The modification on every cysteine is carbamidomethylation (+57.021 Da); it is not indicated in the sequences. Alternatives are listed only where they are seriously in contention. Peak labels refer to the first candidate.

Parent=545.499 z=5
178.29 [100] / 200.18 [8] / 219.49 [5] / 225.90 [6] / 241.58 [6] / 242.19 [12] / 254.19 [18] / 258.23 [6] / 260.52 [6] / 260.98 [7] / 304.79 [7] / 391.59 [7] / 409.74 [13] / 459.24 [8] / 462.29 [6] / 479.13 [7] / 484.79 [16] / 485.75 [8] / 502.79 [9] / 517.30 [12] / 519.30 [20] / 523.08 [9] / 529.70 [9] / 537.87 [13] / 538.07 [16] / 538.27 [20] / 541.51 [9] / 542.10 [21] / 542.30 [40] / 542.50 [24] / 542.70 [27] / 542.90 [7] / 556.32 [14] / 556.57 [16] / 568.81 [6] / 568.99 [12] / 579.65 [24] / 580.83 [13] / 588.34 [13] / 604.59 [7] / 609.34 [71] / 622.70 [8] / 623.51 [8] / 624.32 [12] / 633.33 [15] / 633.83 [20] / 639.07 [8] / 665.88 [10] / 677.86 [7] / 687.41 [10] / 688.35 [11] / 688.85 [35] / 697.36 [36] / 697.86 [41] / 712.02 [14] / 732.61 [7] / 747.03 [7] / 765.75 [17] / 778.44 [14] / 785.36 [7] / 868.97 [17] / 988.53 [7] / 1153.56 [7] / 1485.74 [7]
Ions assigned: 462.29 y4, 568.81 y10(2+), 580.83 b11(2+), 609.34 b12(2+), 624.32 y11-H2O(2+), 633.33 y11(2+), 633.83 y11(2+) 13C, 665.88 b13(2+), 688.35 y12-H2O(2+), 688.85 y12-NH3(2+), 697.36 y12(2+), 697.86 y12(2+) 13C
Leading candidate: TKAEFVRISGAGIQESHVHDVTITK (0.90)
Explained intensity: 28%
Bonds covered: 6 of 24
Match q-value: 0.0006
Source protein: Inosine-5'-monophosphate dehydrogenase (guaB, P0ADG8)
Residues: 455-479
Species: Escherichia coli
Precursor neutral mass: 2722.459 Da

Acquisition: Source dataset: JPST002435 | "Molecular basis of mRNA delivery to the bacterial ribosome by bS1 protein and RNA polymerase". In terms of species, the sample is from Escherichia coli. Experimental condition: fraction: peptide SEC fraction 7. Proteins were digested with trypsin. The instrument was Orbitrap Fusion Lumos, and the fragmentation method was HCD.